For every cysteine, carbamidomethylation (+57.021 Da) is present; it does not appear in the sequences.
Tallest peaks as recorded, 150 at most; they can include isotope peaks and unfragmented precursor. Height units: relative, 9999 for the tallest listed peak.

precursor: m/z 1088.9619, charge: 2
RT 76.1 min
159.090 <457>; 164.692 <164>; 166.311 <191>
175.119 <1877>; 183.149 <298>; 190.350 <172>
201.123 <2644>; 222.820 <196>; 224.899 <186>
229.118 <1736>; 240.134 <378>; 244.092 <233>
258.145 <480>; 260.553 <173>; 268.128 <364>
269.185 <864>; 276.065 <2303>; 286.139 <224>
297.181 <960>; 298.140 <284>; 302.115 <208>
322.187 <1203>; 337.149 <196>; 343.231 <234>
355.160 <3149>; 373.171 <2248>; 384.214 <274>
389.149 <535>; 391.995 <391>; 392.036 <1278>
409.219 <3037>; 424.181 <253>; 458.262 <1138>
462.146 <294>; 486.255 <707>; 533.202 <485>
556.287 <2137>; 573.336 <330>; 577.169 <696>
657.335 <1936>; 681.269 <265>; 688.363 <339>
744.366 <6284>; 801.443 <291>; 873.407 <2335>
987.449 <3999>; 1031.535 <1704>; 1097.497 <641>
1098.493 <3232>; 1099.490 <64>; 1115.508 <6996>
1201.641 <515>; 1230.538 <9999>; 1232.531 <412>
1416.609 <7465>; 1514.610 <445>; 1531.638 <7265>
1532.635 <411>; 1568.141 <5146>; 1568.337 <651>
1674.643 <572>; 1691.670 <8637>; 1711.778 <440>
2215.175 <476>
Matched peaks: 159.090 = immonium W; 175.119 = y1; 201.123 = a2; 229.118 = b2; 240.134 = int LSG-H2O; 244.092 = int DQ; 258.145 = int LSG; 276.065 = int CD; 298.140 = b3-H2O; 302.115 = int DW; 322.187 = y2; 355.160 = b4-H2O; 373.171 = b4; 389.149 = int LCD; 409.219 = y3; 458.262 = a5; 462.146 = int CDW; 486.255 = b5; 556.287 = y4; 577.169 = int CDWD; 657.335 = y5; 744.366 = y6; 873.407 = y7; 987.449 = y8; 1097.497 = y9-H2O; 1115.508 = y9; 1230.538 = y10; 1416.609 = y11; 1514.610 = y12-NH3; 1531.638 = y12; 1532.635 = y12 M+1; 1674.643 = y13-NH3; 1691.670 = y13
Leading candidate: DLSGLCDWDQNESTFSFR
Match confidence: high, 99%
Modified residues: only the fixed ones
Formula: C93H133N25O34S
Matched intensity: 80%
Bonds covered: 15 of 17
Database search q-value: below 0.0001

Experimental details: Organism: Schistosoma mansoni. The protease here was trypsin. Spectra were acquired on Q Exactive HF.